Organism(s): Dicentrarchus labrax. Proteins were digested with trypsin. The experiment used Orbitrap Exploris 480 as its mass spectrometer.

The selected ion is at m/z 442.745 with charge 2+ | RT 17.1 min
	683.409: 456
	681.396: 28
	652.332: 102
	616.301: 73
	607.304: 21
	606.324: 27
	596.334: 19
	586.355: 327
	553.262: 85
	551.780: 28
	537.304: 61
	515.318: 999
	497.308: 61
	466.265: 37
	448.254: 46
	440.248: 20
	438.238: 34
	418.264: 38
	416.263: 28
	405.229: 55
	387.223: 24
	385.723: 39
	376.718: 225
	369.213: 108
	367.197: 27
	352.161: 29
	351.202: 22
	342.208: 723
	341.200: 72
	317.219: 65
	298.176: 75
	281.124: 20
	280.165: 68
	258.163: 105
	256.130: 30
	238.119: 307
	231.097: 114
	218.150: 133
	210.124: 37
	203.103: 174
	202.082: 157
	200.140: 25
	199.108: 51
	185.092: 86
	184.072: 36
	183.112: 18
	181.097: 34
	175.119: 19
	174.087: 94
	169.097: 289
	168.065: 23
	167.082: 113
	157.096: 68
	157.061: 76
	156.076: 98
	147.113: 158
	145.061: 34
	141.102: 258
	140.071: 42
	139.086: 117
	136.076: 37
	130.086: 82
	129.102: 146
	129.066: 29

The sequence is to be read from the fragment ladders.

The precursor, m/z 442.745 with charge state 2+, has neutral mass 883.475 Da.

For the y series, read from the C-terminus and start from water plus a proton (19.018):
y1 147.113: +128.095 = K
y2 218.150: +71.037 = A
y3 317.219: +99.069 = V
y4 418.264: +101.045 = T
y5 515.318: +97.054 = P
y6 586.355: +71.037 = A
y7 683.409: +97.054 = P
Final y -> MH+: 201.07 = possibly N + S

The steps fix [201.07]PAPTVAK, where a mass stands for residues that they leave open.

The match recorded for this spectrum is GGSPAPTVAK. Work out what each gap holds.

Gap 201.07 -> GGS (201.075)
Whole peptide: calculated 883.476 Da, measured 883.475.

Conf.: secure
Ion assignments:
129.102	y1-H2O
130.086	y1-NH3
141.102	int. PA-CO
145.061	int. GS
147.113	y1
157.096	int. SP-CO
167.082	int. SP-H2O
169.097	int. PA
174.087	a3
181.097	int. PT-H2O
184.072	b3-H2O
185.092	int. SP
199.108	int. PT
200.140	y2-H2O
202.082	b3
218.150	y2
238.119	int. SPA-H2O
256.130	int. SPA
258.163	y5 2+
280.165	int. PTV-H2O
281.124	b4-H2O
298.176	int. PTV
317.219	y3
342.208	y7 2+
352.161	b5-H2O
367.197	int. PAPT
369.213	int. APTV
376.718	y8-H2O 2+
385.723	y8 2+
405.229	y9-H2O 2+
418.264	y4
466.265	int. PAPTV
497.308	y5-H2O
515.318	y5
537.304	int. PAPTVA
586.355	y6
683.409	y7